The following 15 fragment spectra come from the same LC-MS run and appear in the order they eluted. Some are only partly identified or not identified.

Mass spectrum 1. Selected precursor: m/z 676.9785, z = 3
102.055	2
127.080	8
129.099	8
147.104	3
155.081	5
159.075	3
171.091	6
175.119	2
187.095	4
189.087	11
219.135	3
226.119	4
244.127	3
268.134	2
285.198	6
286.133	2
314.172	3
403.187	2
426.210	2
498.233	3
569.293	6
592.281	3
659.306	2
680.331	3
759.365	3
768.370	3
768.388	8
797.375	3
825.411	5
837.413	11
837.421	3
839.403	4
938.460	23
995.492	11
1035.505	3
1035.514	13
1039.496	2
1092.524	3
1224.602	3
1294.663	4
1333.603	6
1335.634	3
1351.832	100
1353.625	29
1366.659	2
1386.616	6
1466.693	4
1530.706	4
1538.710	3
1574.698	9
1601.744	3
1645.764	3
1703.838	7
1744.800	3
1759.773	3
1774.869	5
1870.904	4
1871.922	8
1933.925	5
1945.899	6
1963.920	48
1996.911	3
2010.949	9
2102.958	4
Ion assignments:
- y11, 1353.625
- y12 +L, 1466.693
- b2 +TS, 189.087
- b10, 995.492
- imm(E), 102.055
Hits:
1. TSAGNELPPQDSEGWFYK isolated at M+3 (35%)
2. something else (65%)

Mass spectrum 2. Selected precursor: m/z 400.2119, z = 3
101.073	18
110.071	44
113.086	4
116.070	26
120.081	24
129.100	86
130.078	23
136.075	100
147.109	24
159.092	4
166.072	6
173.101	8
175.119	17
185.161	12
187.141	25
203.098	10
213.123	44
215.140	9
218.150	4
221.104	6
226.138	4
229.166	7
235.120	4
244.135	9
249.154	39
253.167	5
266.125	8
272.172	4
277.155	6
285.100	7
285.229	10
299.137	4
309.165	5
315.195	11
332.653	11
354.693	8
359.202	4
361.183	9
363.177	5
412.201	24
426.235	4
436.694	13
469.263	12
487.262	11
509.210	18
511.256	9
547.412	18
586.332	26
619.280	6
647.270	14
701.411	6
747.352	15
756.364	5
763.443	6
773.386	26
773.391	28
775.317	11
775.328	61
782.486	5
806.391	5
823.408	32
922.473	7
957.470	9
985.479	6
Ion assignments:
- y2 +AK, 218.150
- y7++, 354.693
- y8 +N[Deamidated], 823.408
- y8++, 412.201
- y9 +V, 922.473
- b2 +YI, 277.155
- b7, 756.364
- y4-NH3, 426.235
- GAH internal, 266.125
- HQP internal, 363.177
- imm(H), 110.071
- imm(Y), 136.075
Hits:
1. YIVN[Deamidated]GAHQPAK (65%)
2. something else (35%)

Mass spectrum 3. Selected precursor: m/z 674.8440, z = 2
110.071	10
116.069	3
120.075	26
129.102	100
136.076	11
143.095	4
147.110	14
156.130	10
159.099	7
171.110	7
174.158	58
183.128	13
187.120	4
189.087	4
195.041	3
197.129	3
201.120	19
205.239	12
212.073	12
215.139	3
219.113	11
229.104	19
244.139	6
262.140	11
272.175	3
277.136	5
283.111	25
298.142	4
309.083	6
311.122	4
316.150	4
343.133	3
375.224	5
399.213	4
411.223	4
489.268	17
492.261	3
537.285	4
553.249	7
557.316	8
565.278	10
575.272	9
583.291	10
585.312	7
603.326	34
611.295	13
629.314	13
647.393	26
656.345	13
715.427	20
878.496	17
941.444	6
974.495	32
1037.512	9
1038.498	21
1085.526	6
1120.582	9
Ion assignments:
- y2 +DK, 262.140
- y3 +L, 375.224
- y4 +N, 489.268
- y6 +LI, 715.427
- y7 +Y, 878.496
- y9 +NQ, 1120.582
- b3 +NNN, 343.133
- y1-H2O, 129.102
- imm(Y), 136.076
Hits:
1. NNNQYLINLDK (90%)
Theoretical neutral mass: 1347.6783 Da
Mass error: -3.6 ppm
Explained intensity: 26%

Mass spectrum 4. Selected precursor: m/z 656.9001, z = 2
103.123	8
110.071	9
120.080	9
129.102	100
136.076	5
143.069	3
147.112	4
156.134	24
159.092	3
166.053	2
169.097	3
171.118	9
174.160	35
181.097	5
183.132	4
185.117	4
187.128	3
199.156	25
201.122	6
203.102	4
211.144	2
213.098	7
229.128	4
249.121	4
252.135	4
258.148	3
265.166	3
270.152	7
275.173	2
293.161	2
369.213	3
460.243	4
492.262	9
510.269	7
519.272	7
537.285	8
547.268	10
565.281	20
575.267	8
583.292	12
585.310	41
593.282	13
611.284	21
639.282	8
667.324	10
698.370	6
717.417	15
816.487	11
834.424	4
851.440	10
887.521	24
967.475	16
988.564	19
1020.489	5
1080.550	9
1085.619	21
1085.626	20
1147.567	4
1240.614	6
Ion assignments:
- y1 +K, 147.112
- y2 +Q, 275.173
- y6, 717.417
- y7 +V, 816.487
- y8 +A, 887.521
- y9 +T, 988.564
- y10 +P, 1085.619
- y1-H2O, 129.102
- y2-NH3, 258.148
Hits:
1. IIPTAVSLELQK isolated at M+1 (99%)
Theoretical neutral mass: 1310.7810 Da
Explained intensity: 30%

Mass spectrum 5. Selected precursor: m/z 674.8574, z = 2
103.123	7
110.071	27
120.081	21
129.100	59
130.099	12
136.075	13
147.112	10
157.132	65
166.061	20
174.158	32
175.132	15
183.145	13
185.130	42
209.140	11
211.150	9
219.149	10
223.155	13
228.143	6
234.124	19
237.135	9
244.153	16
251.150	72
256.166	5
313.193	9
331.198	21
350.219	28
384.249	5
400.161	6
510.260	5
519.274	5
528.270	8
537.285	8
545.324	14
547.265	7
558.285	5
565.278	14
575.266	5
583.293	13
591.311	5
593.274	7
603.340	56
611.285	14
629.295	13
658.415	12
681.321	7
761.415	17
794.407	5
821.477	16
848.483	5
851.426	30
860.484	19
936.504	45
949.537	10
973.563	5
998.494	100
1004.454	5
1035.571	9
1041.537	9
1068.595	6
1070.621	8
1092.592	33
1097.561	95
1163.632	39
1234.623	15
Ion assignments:
- y5, 681.321
- y6 +L, 794.407
- y7 +G, 851.426
- y8 +F, 998.494
- y9 +V, 1097.561
- y10 +H, 1234.623
- b2 +LH, 251.150
- b3 +V, 350.219
- a2, 223.155
- imm(H), 110.071
- imm(F), 120.081
Hits:
1. LHVFGLTEFER isolated at M+1 (99%)
Theoretical neutral mass: 1346.6983 Da
Explained intensity: 33%

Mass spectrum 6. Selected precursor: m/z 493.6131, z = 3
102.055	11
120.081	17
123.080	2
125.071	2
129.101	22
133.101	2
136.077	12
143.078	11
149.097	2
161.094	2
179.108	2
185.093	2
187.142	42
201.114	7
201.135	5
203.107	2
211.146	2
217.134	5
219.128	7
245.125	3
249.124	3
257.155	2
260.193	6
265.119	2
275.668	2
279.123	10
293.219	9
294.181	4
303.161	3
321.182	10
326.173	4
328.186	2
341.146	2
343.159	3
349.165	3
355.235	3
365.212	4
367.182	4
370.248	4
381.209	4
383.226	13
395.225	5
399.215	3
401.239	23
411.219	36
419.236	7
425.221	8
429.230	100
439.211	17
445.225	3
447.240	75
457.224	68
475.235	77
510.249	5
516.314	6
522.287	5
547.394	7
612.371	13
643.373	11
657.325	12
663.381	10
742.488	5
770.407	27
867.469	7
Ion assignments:
- y2 +FK, 294.181
- y3 +T, 395.225
- y4 +D, 510.249
- y5 +F, 657.325
- y6 +L, 770.407
- y7 +P, 867.469
- b3 +KLQ, 370.248
- b5 +LE, 612.371
- y1-H2O, 129.101
- y7-H2O++, 425.221
- imm(E), 102.055
- imm(F), 120.081
Hits:
1. KLQLEPLFDTFK (90%)
Theoretical neutral mass: 1477.8181 Da
Mass error: -0.4 ppm
Explained intensity: 17%

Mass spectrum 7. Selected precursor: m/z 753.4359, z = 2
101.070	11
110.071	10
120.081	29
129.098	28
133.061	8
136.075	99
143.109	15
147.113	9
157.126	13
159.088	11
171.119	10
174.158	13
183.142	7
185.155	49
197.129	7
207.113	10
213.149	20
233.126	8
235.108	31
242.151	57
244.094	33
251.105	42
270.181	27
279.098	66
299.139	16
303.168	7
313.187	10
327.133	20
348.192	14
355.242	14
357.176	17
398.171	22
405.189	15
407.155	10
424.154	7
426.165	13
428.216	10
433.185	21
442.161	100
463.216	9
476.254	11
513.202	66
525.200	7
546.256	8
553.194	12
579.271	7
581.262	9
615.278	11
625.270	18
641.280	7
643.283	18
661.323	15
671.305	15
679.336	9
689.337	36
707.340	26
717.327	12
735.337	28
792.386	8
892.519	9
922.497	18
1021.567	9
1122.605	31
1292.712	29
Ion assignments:
- y1 +K, 147.113
- y8, 892.519
- y9 +E, 1021.567
- y10 +T, 1122.605
- y12 +GI, 1292.712
- b3 +IVG, 270.181
- imm(Y), 136.075
Hits:
1. IVGITEDYGLLIAK isolated at M+1 (35%)
2. LVGITEDYGLLIAK isolated at M+1 (35%)
3. something else (30%)
Mass alone cannot separate the I and L versions.

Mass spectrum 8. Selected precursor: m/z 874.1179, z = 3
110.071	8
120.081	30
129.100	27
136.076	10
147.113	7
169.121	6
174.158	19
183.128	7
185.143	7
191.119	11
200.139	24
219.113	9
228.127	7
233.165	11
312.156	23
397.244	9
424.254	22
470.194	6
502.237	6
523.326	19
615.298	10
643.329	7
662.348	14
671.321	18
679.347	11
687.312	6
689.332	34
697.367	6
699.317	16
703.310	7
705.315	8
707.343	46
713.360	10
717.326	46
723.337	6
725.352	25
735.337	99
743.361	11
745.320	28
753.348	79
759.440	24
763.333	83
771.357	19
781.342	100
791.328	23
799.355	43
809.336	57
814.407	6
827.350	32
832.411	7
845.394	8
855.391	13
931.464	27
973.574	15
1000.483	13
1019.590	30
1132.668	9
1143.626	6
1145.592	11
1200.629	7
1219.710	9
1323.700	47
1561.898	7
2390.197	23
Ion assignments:
- y6, 759.440
- y8 +FL, 1019.590
- y9 +L, 1132.668
- y10 +S, 1219.710
- b2 +AF, 219.113
- b9, 931.464
- b14-H2O++, 735.337
- a2, 191.119
- imm(F), 120.081
Hits:
1. AFAGDQNKVPENESLFLETLQLR isolated at M+1 (85%)
2. AFAGDQNKVPEN[Deamidated]ESLFLETLQLR (5%)
The 1 Da shift has two readings: isotope or deamidation.
Theoretical neutral mass: 2618.3340 Da
Explained intensity: 18%

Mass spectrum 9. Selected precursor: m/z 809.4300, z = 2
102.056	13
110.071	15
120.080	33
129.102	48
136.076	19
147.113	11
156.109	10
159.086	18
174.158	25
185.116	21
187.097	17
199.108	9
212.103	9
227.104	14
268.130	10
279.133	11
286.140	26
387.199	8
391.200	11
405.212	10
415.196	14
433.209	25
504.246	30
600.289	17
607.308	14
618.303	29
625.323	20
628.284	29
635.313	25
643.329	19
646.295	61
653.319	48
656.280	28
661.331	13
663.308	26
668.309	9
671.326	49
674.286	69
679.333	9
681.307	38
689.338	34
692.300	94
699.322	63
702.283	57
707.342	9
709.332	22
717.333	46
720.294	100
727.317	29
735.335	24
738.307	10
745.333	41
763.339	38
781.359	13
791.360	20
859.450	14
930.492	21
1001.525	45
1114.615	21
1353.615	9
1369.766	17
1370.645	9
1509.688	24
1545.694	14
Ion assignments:
- y1 +K, 147.113
- y5, 618.303
- y7 +LQ, 859.450
- y8 +A, 930.492
- y9 +A, 1001.525
- y10 +I, 1114.615
- b3 +[Delta:H(2)C(2)]-TGT, 286.140
- b4 +F, 433.209
- b5 +A, 504.246
- y1-H2O, 129.102
- b3-H2O, 268.130
- b4-H2O, 415.196
- a4, 405.212
- imm(E), 102.056
- imm(F), 120.080
Hits:
1. [Delta:H(2)C(2)]-TGTFAIAALQNIDEK (80%)
2. something else (20%)

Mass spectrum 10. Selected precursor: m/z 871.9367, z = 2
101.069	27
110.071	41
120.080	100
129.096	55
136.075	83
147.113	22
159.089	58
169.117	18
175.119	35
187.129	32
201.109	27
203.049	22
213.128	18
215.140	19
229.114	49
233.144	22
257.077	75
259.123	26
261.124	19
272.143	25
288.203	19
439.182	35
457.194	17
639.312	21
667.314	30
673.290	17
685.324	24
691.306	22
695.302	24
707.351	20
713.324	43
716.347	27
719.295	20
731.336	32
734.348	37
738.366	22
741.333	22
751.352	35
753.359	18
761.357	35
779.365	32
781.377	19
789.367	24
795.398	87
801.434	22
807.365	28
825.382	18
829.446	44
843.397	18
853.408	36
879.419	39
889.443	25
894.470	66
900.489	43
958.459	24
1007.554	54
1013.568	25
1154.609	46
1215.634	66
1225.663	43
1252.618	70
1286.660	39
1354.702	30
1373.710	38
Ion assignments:
- y1 +R, 175.119
- y2 +I, 288.203
- y7, 829.446
- y8 +A, 900.489
- y9 +L, 1013.568
- y11 +SD, 1215.634
- y12 +A, 1286.660
- y13 +S, 1373.710
- b2 +[Delta:H(2)C(2)]-DD, 257.077
- b4 +LS, 457.194
- b4-H2O, 439.182
Hits:
1. [Delta:H(2)C(2)]-DDLSASDLANAINEIR (85%)
2. something else (15%)
Theoretical neutral mass: 1741.8483 Da
Mass error: +6.1 ppm
Explained intensity: 20%

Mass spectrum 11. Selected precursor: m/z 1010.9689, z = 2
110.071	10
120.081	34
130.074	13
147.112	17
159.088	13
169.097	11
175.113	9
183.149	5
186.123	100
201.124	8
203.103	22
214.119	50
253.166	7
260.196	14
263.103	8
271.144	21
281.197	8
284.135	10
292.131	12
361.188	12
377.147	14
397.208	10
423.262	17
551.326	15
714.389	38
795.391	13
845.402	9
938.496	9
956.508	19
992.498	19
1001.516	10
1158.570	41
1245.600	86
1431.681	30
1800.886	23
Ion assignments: -
Hits: unidentified

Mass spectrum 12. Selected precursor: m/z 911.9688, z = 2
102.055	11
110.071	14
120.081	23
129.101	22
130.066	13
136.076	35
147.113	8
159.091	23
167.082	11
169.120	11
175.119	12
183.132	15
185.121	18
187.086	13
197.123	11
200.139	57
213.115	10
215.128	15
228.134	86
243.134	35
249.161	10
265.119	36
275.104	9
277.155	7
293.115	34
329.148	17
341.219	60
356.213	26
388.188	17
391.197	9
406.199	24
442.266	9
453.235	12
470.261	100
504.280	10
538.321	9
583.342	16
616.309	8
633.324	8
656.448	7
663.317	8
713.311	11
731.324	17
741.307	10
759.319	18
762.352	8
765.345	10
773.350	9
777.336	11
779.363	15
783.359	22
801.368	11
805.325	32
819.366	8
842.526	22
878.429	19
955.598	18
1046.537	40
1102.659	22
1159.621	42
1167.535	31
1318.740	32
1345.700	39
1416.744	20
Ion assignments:
- y1 +K, 147.113
- y9, 1046.537
- y10 +I, 1159.621
- y11 +W, 1345.700
- y12 +A, 1416.744
- b2 +EY, 293.115
- b3 +L, 406.199
- b5 +AW, 663.317
- b2-H2O, 275.104
- b3-H2O, 388.188
- a1, 102.055
- a2, 265.119
- imm(Y), 136.076
- imm(W), 159.091
Hits:
1. EYLAWIDENIESIVK isolated at M+1 (90%)
Theoretical neutral mass: 1820.9196 Da
Explained intensity: 26%

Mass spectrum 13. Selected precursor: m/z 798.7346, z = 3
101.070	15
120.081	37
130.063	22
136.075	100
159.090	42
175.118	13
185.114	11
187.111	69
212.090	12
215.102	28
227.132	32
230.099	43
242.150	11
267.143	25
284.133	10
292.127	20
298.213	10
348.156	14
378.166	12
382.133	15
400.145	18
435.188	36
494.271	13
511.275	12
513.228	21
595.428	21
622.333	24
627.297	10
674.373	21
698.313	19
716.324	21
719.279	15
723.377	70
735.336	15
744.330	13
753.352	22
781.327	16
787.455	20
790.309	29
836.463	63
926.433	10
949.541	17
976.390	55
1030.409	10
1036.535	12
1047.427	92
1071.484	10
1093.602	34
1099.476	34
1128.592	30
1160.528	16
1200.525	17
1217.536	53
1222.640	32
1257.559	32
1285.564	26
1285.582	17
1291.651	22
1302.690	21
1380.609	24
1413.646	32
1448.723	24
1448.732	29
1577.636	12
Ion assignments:
- y1 +R, 175.118
- y4 +FAT, 494.271
- y5 +Q, 622.333
- y6 +T, 723.377
- y7 +L, 836.463
- y8 +L, 949.541
- y10 +GS, 1093.602
- y11 +E, 1222.640
- y13 +PE, 1448.732
- b4-H2O, 400.145
- b5-H2O, 513.228
- b6-NH3, 627.297
- b8-H2O, 926.433
- imm(Q), 101.070
- imm(F), 120.081
- imm(W), 159.090
Hits:
1. DNTSILWNPEEGSLLTQFATR isolated at M+2 (90%)
Theoretical neutral mass: 2391.1707 Da
Explained intensity: 27%

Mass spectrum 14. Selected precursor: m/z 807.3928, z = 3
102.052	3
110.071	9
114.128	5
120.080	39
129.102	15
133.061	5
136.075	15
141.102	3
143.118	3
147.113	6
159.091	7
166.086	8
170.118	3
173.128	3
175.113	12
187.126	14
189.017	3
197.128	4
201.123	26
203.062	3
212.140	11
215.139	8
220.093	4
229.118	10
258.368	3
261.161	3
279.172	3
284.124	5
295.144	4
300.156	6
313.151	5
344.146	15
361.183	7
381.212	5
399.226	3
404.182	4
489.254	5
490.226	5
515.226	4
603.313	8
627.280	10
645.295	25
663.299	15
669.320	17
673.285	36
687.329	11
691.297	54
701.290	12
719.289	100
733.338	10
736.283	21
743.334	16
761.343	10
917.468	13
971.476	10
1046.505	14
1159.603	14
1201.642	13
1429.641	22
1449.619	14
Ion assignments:
- y3 +GER, 361.183
- y4 +E, 490.226
- y5 +L, 603.313
- y8 +NIS, 917.468
- y9 +E, 1046.505
- y10 +L, 1159.603
- b2 +DI, 229.118
- b3 +D, 344.146
- b6 +VNW, 743.334
- a2, 201.123
- LEG internal, 300.156
- DVNW internal, 515.226
- imm(F), 120.080
- imm(W), 159.091
Hits:
1. DIDVNWFNQQLENISLEGER isolated at M+1 (90%)
Theoretical neutral mass: 2418.1452 Da
Explained intensity: 25%

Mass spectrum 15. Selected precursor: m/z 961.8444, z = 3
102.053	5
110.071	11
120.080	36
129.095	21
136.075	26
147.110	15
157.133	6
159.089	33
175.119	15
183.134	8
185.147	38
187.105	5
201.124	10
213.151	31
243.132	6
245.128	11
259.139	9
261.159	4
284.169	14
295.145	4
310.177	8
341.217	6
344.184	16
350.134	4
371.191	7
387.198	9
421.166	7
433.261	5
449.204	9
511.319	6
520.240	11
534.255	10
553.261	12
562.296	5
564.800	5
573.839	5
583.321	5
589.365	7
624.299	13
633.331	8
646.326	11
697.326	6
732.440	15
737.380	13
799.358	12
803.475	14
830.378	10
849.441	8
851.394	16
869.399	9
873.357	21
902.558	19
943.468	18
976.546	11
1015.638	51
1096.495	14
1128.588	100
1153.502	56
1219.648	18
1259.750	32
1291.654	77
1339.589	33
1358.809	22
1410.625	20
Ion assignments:
- y1 +K, 147.110
- y2 +Y, 310.177
- y4 +NE, 553.261
- y5 +A, 624.299
- y6 +L, 737.380
- y9 +EDD, 1096.495
- y10 +G, 1153.502
- y11 +W, 1339.589
- y12 +A, 1410.625
- b9, 902.558
- b10 +I, 1015.638
- b12 +PF, 1259.750
- b13 +V, 1358.809
- imm(H), 110.071
- imm(F), 120.080
- imm(Y), 136.075
- imm(W), 159.089
Hits:
1. IVAPIITHGIPFVIAWGEDDLANEYK isolated at M+2 (99%)
Theoretical neutral mass: 2880.5062 Da
Explained intensity: 39%

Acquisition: The protease used was trypsin.